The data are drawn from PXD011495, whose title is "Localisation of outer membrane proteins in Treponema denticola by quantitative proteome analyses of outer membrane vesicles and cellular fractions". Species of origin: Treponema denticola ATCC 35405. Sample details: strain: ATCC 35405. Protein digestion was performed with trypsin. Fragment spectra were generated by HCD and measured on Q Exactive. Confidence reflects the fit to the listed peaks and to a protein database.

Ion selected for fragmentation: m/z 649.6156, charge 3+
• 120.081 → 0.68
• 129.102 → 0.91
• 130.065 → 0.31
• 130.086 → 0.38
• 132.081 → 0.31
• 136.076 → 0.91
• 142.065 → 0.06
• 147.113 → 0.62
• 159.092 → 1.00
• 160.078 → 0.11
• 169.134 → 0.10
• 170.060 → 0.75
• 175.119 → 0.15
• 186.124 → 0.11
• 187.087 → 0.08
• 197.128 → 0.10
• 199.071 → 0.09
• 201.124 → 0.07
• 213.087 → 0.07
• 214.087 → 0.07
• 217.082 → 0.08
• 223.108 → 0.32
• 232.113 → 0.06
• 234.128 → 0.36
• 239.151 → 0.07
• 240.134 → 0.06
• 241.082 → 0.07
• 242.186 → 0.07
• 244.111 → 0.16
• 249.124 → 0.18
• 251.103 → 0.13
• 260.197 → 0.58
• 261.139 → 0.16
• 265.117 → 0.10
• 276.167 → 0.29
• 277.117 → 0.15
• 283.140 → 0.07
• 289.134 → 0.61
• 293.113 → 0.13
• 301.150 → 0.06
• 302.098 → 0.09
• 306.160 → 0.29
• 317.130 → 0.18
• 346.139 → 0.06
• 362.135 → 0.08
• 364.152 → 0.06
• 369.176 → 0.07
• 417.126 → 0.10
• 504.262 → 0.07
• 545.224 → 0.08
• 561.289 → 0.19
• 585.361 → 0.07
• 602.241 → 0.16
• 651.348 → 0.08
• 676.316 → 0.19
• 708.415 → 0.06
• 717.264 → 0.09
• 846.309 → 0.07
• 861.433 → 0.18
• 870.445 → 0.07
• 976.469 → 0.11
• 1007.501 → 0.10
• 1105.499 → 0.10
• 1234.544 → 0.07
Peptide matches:
* WFESYEEDGKDGEDIK, probability 0.99
Calculated mass: 1945.8218 Da
Error: +1.6 ppm
Matched intensity: 61%
From protein: Methyl-accepting chemotaxis protein (TDE_1054, Q73NU8)
Position in protein: 76-91
Organism: Treponema denticola
Precursor neutral mass: 1945.825 Da
Order not shown by the fragments: W1-Y5, G9-K10, E13-D14
Labelled peaks: 147.113 [y(1)], 260.197 [y(2)], 504.262 [y(4)], 561.289 [y(5)], 676.316 [y(6)], 861.433 [y(8)], 976.469 [y(9)], 1105.499 [y(10)], 1234.544 [y(11)], 129.102 [y(1)-18], 130.086 [y(1)-17], 242.186 [y(2)-18], 306.160 [a(2)], 186.124 [internal-GK], 199.071 [internal-ES-18], 217.082 [internal-ES], 223.108 [internal-SY-28], 249.124 [internal-FE-28], 251.103 [internal-SY], 265.117 [internal-YE-28], 277.117 [internal-FE], 293.113 [internal-YE], 301.150 [internal-DGK], 302.098 [internal-EDG], 346.139 [internal-FES-18], 364.152 [internal-FES], 417.126 [internal-DGED], 120.081 [imm(F)], 136.076 [imm(Y)], 159.092 [imm(W)]